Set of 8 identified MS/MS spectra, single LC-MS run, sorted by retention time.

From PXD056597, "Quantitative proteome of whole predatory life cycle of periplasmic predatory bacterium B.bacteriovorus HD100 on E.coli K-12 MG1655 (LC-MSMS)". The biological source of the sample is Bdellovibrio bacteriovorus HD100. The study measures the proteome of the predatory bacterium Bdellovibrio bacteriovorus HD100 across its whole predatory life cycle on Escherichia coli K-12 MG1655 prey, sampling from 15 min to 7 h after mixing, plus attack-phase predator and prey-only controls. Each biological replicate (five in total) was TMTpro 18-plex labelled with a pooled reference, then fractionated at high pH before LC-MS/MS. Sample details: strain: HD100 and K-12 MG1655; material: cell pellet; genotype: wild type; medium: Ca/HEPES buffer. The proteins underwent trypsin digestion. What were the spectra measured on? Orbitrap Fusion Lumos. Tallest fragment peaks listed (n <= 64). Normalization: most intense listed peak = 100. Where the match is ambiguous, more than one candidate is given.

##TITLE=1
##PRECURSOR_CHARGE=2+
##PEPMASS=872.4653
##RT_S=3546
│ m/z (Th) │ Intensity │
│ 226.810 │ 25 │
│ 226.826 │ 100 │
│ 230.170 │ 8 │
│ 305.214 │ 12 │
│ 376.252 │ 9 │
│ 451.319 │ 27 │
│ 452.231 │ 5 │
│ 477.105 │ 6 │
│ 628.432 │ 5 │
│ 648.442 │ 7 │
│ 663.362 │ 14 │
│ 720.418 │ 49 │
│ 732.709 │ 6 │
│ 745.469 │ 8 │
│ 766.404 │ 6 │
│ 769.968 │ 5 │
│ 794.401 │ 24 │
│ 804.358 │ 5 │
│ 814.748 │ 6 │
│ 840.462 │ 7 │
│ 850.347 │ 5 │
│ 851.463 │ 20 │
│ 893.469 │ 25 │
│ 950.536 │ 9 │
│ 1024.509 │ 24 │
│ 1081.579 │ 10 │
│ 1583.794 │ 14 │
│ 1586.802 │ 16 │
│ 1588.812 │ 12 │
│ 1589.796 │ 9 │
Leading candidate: (+304.21)-AGTEMVMPGDK(+304.21), high, 99%
Backbone bonds with an ion: 6 of 10
Ions assigned:
305.214,whole tag
376.252,b1
451.319,y1
663.362,b4
720.418,y4
766.404,a5
794.401,b5
851.463,y5
893.469,b6
950.536,y6
1024.509,b7
1081.579,y7

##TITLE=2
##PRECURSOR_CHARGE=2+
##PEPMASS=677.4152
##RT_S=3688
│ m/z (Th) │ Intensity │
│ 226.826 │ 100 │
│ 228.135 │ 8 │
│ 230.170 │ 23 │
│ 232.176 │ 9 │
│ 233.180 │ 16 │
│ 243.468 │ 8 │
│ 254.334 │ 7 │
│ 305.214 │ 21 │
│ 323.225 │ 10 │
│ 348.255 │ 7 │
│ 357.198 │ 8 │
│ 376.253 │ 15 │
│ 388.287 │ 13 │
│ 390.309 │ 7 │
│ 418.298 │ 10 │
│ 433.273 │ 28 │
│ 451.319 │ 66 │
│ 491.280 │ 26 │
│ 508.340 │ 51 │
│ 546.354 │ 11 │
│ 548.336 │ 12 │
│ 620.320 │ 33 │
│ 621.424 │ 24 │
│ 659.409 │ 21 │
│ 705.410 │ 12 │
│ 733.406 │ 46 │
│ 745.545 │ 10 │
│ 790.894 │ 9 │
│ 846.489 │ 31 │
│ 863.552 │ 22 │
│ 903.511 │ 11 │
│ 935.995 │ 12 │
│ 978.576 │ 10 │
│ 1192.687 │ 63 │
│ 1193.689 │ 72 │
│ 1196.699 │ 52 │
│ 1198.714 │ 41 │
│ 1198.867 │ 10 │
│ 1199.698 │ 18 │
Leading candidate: (+304.21)-ADEILGK(+304.21), fairly high, 90%; (+304.21)-ADELLGK(+304.21), very low, 5%
Leucine and isoleucine cannot be told apart here.
Backbone bonds with an ion: 6 of 6
Ions assigned for the first candidate:
305.214,whole tag
348.255,a1
376.253,b1
451.319,y1
491.280,b2
508.340,y2
620.320,b3
621.424,y3
705.410,a4
733.406,b4
846.489,b5
863.552,y5
903.511,b6
978.576,y6

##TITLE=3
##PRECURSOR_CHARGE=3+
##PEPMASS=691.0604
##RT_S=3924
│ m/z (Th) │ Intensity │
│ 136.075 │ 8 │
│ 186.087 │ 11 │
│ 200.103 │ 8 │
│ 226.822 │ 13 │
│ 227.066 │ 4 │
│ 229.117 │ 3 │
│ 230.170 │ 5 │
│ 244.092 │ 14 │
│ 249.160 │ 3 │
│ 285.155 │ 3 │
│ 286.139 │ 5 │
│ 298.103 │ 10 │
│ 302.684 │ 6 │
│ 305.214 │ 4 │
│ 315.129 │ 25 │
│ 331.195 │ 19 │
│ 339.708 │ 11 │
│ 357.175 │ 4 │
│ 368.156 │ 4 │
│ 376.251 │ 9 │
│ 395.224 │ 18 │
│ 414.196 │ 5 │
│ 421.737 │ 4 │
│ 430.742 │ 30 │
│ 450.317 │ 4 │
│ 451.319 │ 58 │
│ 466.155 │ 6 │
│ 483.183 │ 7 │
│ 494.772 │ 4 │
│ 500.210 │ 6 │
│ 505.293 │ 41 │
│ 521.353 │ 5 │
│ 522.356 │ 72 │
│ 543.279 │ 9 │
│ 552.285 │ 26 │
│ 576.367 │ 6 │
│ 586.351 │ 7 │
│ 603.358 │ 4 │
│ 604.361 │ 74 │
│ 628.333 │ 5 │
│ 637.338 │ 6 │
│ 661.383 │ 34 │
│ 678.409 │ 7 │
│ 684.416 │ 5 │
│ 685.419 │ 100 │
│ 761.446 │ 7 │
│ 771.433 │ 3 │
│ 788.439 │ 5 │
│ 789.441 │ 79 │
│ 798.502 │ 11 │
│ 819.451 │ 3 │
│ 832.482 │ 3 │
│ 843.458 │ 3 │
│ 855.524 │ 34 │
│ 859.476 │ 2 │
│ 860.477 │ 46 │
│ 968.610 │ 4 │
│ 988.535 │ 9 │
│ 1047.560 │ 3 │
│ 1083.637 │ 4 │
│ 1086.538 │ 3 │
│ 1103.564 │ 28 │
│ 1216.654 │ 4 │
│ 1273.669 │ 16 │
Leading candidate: (+304.21)-AEVGQAQDLGIYAK(+304.21), high, 99%
Backbone bonds with an ion: 13 of 13
Ions assigned:
136.075,Y immonium
186.087,internal-GQ
200.103,internal-QA
229.117,internal-EV
244.092,internal-QD
285.155,internal-VGQ
286.139,internal-EVG
305.214,whole tag
315.129,internal-AQD
357.175,internal-QDL
376.251,b1
414.196,internal-EVGQ
451.319,y1
505.293,b2
522.356,y2
576.367,a3
586.351,b3-H2O
604.361,b3
661.383,b4
685.419,y3
761.446,a5
771.433,b5-H2O
789.441,b5
798.502,y4
832.482,a6
843.458,b6-NH3
855.524,y5
860.477,b6
968.610,y6
988.535,b7
1083.637,y7
1086.538,b8-NH3
1103.564,b8
1216.654,b9
1273.669,b10

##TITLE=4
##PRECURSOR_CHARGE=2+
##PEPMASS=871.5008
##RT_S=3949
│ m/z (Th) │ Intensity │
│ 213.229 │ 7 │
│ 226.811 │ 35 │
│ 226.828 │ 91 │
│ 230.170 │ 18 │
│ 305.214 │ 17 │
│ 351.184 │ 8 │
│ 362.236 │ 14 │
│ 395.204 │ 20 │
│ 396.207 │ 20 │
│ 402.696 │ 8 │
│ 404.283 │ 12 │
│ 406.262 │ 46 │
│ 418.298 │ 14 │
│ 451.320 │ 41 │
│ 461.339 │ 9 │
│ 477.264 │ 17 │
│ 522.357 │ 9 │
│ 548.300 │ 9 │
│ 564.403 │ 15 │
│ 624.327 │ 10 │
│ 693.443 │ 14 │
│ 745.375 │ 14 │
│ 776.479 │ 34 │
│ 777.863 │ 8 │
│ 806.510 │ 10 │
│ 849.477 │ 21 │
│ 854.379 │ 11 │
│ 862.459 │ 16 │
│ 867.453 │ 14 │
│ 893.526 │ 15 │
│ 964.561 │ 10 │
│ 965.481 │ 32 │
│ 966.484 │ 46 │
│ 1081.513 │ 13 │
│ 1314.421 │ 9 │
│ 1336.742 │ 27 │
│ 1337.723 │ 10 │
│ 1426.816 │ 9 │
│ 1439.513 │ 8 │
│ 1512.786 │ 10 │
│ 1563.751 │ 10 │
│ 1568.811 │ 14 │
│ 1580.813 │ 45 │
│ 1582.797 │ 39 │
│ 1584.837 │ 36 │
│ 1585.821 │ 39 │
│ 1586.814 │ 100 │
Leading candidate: (+304.21)-TPQFAAEELK(+304.21), high, 99%
Backbone bonds with an ion: 6 of 9
Ions assigned:
305.214,whole tag
406.262,b1
451.320,y1
564.403,y2
693.443,y3
849.477,b5
893.526,y5
964.561,y6
1336.742,y9

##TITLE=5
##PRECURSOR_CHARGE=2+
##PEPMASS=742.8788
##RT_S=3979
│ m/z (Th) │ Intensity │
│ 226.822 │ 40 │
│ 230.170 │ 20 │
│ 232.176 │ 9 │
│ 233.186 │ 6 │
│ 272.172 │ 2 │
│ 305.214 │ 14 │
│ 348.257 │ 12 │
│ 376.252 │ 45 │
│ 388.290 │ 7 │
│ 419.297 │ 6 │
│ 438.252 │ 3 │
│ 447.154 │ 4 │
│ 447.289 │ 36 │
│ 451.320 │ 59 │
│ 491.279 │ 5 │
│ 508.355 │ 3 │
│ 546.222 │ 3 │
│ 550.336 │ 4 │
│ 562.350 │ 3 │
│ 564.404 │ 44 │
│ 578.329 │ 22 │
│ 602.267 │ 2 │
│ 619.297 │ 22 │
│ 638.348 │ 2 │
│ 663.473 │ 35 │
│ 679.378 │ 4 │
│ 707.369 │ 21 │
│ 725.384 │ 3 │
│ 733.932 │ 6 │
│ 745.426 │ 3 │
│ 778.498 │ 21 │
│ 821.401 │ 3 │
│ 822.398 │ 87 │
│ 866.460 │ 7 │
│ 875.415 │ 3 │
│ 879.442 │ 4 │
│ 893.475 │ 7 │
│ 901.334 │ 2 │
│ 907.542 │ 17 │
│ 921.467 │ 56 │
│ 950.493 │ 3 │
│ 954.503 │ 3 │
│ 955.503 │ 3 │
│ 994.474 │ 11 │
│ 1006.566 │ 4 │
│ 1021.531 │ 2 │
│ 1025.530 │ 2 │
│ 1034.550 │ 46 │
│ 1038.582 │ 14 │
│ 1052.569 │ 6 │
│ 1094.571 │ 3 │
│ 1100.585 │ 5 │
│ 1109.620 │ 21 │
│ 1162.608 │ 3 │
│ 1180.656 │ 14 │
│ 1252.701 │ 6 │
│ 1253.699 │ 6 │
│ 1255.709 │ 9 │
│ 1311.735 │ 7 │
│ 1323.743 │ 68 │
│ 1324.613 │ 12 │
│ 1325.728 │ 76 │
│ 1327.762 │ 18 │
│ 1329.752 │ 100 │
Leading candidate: (+304.21)-ADFIDQMANR, fairly high, 90%
Backbone bonds with an ion: 4 of 9
Ions assigned:
305.214,whole tag
348.257,a1
376.252,b1
491.279,b2
602.267,y5-NH3
619.297,y5
638.348,b3
866.460,b5
994.474,y8
Further peaks fit a co-eluting peptide: (+304.21)-AAMEDVLK(+304.21) [z=2] - b2 447.289, y1 451.320, y2 564.404, b3 578.329, y3 663.473, b4 707.369, y4 778.498, b5 822.398, y5 907.542, b6 921.467, b7 1034.550, y6 1038.582, y7 1109.620

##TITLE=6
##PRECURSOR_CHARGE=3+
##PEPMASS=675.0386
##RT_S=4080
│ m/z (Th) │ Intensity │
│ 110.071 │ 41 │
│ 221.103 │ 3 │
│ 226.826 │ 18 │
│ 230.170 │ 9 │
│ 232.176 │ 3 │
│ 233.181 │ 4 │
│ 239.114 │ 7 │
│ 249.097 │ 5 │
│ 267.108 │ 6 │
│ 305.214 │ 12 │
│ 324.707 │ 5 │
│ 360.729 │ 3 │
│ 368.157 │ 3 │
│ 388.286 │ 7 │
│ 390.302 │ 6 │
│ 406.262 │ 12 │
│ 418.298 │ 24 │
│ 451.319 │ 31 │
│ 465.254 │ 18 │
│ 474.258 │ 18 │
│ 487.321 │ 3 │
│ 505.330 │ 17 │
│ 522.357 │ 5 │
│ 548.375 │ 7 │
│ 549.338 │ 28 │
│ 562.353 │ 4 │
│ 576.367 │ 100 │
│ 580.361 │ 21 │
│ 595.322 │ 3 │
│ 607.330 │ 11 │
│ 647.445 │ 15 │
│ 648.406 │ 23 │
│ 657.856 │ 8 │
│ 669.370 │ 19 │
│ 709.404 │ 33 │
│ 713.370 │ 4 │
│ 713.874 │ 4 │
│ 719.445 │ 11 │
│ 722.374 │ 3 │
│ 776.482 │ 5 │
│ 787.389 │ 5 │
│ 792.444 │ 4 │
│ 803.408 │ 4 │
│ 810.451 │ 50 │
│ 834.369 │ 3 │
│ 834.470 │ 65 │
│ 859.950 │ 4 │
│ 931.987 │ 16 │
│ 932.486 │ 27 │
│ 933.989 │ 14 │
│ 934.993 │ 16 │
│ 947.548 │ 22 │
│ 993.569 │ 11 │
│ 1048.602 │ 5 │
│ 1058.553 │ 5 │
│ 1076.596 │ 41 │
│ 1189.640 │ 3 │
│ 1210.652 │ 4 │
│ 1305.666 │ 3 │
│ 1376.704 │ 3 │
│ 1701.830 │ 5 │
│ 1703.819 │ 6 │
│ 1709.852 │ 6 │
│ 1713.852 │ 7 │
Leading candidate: (+304.21)-LMVADLEHTEEK(+304.21), high, 99%
Backbone bonds with an ion: 11 of 11
Ions assigned:
110.071,H immonium
221.103,internal-HT-H2O
239.114,internal-HT
249.097,internal-EH-H2O
267.108,internal-EH
305.214,whole tag
368.157,internal-EHT
390.302,a1
418.298,b1
451.319,y1
465.254,y5-H2O^2
474.258,y5^2
549.338,b2
562.353,y2-H2O
580.361,y2
595.322,y7^2
607.330,b8^2
648.406,b3
657.856,b9^2
709.404,y3
713.370,b10-H2O^2
713.874,b10-H2O^2 isotope
719.445,b4
722.374,b10^2
792.444,y4-H2O
803.408,y11^2
810.451,y4
834.470,b5
947.548,b6
1048.602,a7
1076.596,b7
1189.640,y7

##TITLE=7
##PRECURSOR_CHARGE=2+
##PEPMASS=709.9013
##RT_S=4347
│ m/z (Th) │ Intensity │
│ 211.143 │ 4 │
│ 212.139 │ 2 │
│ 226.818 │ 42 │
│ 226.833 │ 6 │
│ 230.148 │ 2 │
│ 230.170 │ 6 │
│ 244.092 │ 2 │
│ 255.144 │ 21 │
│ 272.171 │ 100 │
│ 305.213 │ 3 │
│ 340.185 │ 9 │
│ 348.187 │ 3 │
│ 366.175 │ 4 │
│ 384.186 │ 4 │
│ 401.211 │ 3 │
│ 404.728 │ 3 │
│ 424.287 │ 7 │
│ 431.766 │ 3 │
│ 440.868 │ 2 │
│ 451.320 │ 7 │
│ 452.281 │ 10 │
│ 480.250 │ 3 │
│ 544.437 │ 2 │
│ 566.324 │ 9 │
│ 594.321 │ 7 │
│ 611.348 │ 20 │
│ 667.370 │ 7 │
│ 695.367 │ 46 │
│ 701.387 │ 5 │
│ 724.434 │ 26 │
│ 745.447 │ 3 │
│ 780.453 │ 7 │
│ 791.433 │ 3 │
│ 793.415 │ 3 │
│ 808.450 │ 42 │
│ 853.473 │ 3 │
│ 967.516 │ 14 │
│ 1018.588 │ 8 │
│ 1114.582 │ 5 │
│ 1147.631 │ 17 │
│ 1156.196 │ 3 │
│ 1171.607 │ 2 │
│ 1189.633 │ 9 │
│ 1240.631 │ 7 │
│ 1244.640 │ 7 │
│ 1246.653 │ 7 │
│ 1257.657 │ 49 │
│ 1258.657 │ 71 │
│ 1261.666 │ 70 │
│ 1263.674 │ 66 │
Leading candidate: (+304.21)-FNELPLEPR, high, 99%
Backbone bonds with an ion: 6 of 8
Ions assigned:
211.143,internal-LP
244.092,internal-NE
255.144,y2-NH3
272.171,y2
305.213,whole tag
340.185,internal-ELP
384.186,y3-NH3
401.211,y3
424.287,a1
452.281,b1
566.324,b2
594.321,y5-NH3
611.348,y5
667.370,a3
695.367,b3
701.387,prec-NH3^2
724.434,y6
780.453,a4
808.450,b4
853.473,y7
967.516,y8
1018.588,b6
1147.631,b7

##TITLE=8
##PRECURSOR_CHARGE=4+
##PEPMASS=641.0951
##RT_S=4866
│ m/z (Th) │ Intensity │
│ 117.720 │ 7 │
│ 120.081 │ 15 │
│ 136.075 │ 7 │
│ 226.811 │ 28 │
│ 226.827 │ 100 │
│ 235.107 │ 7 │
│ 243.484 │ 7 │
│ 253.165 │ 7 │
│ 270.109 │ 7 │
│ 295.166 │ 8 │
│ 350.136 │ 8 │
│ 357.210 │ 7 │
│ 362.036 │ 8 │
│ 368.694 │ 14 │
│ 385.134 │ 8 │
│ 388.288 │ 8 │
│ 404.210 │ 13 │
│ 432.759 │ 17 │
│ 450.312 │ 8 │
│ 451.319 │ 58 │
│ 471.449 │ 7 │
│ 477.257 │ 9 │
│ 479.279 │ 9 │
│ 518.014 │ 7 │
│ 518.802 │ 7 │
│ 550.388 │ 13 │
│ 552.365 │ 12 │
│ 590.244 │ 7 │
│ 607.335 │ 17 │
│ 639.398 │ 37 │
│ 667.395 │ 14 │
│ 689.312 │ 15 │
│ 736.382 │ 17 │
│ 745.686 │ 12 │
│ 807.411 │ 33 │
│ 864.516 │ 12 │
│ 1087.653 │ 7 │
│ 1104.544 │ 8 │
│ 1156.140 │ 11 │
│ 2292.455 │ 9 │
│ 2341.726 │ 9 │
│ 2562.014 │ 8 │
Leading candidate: (+304.21)-SSQEALDSFLLDSPQSTK(+304.21), fairly high, 90%
Backbone bonds with an ion: 8 of 17
Ions assigned:
120.081,F immonium
350.136,internal-DSF
432.759,y5^2
451.319,y1
479.279,b2
552.365,y2
607.335,b3
639.398,y3
736.382,b4
807.411,b5
864.516,y5
1104.544,b8-H2O